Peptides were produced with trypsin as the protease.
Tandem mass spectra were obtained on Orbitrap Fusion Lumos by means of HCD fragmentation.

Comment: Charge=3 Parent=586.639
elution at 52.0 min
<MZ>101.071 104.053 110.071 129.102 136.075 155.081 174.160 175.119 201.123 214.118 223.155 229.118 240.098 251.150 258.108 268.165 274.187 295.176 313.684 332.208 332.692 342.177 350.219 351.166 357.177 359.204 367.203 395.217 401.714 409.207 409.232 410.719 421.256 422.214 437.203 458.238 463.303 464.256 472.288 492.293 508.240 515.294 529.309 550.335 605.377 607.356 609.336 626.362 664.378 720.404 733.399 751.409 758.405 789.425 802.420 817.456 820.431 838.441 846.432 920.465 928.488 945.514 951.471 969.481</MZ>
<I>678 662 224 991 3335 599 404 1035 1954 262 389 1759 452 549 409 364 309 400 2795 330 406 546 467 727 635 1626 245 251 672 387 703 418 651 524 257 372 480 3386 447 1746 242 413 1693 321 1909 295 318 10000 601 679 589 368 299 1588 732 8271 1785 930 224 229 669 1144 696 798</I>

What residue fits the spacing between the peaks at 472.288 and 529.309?
The difference is 57.021, which corresponds to glycine (G), residue mass 57.021.

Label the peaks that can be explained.
y1 +R 175.12, y3 +PS 359.20, y4 +L 472.29, y5 +G 529.31, y6 +P 626.36, y6^2+ 313.68, y7 +Y 789.43, y7^2+ 395.22, y8 +M 920.47, b2 +HI 251.15, b3 +V 350.22, b4 +L 463.30, b5 +S 550.34, b6 +G 607.36, b7 +G 664.38, b7^2+ 332.69, b8 +S 751.41, b9 +S 838.44, b10 +M 969.48, y3-NH3 342.18, y6-NH3 609.34, b3-H2O 332.21, b6-H2O^2+ 295.18, b8-H2O 733.40, b8-H2O^2+ 367.20, b9-H2O 820.43, b9-H2O^2+ 410.72, b10-H2O 951.47, a2 223.16, internal PG 155.08, internal LS 201.12, internal PGL 268.17, immonium M 104.05, immonium H 110.07, immonium Y 136.08

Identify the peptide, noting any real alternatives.
HIVLSGGSSMYPGLPSR 0.99